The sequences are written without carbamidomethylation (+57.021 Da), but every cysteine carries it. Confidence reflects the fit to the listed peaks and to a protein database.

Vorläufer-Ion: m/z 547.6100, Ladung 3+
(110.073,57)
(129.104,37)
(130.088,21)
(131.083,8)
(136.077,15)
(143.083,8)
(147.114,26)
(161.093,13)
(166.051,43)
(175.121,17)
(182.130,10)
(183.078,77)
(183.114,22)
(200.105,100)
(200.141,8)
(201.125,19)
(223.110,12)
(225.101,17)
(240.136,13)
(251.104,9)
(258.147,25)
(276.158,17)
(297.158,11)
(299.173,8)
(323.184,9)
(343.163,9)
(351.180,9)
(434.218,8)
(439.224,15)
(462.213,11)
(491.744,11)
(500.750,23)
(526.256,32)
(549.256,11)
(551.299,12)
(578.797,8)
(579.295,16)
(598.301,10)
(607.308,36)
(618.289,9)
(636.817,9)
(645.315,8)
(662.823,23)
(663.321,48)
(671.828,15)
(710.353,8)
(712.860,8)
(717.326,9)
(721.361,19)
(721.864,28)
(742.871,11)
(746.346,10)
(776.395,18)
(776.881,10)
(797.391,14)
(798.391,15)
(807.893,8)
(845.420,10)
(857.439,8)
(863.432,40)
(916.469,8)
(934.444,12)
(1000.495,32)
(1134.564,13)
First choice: AQVEGGVHSLHSYEK, 99%
Monoisotopic mass: 1639.7954 Da
Mass error: +7.8 ppm
Explained intensity: 71%
Bonds covered: 12 of 14
Protein: Inosine-5'-monophosphate dehydrogenase 2 (IMPDH2, P12268)
Precursor neutral mass: 1639.808 Da
Labelled peaks:
m/z 147.114: y1
m/z 276.158: y2
m/z 439.224: y3
m/z 526.256: y4
m/z 663.321: y5
m/z 776.395: y6
m/z 863.432: y7
m/z 1000.495: y8
m/z 500.750: y8²⁺
m/z 578.797: y10²⁺
m/z 607.308: y11²⁺
m/z 671.828: y12²⁺
m/z 721.361: y13²⁺
m/z 200.105: b2
m/z 299.173: b3
m/z 129.104: y1-H2O
m/z 130.088: y1-NH3
m/z 258.147: y2-H2O
m/z 845.420: y7-H2O
m/z 491.744: y8-H2O²⁺
m/z 598.301: y11-H2O²⁺
m/z 662.823: y12-H2O²⁺
m/z 776.881: y14-NH3²⁺
m/z 183.078: b2-NH3
m/z 183.114: int SL-H2O
m/z 201.125: int SL
m/z 223.110: int SY-CO
m/z 225.101: int HS
m/z 251.104: int SY
m/z 343.163: int VEGG
m/z 351.180: int GGVH
m/z 110.073: imm H
m/z 136.077: imm Y
m/z 721.864: y13²⁺+i

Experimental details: Organism of origin: Homo sapiens. Fragmentation: HCD.